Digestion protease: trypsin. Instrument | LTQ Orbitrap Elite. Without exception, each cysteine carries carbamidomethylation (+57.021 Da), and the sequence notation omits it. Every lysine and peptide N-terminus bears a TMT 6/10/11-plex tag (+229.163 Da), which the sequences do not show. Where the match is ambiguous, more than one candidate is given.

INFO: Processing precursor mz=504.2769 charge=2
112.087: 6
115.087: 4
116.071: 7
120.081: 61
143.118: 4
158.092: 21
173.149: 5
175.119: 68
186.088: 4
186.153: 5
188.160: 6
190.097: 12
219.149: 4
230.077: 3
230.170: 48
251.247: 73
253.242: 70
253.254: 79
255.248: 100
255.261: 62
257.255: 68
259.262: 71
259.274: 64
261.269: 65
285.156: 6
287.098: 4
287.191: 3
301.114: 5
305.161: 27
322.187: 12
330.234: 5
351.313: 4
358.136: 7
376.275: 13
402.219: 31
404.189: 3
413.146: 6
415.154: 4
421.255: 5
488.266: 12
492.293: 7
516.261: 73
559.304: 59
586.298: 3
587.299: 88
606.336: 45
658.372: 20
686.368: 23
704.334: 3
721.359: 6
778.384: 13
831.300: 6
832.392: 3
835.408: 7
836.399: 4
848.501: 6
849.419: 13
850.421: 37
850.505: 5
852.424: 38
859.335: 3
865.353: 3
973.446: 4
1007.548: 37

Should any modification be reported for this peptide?
No, there is none to report.

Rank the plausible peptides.
GDNAVFR
Confidence in the match: 99%

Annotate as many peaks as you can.
112.087 is imm(R-NH3), 120.081 is imm(F), 158.092 is y1-NH3, 175.119 is y1, 230.170 is tag ion, 285.156 is int. NAV, 287.191 is b1, 301.114 is int. DNA, 305.161 is y2-NH3, 322.187 is y2, 402.219 is b2, 421.255 is y3, 488.266 is a3, 492.293 is y4, 516.261 is b3, 559.304 is a4, 587.299 is b4, 606.336 is y5, 658.372 is a5, 686.368 is b5, 704.334 is y6-NH3, 721.359 is y6, 1007.548 is prec

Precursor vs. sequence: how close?
The theoretical value, m/z 504.2772, yields a relative error of -0.6 ppm.

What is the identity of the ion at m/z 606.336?
The ion y5 accounts for m/z 606.336: the last 5 residues (NAVFR), charge 1+.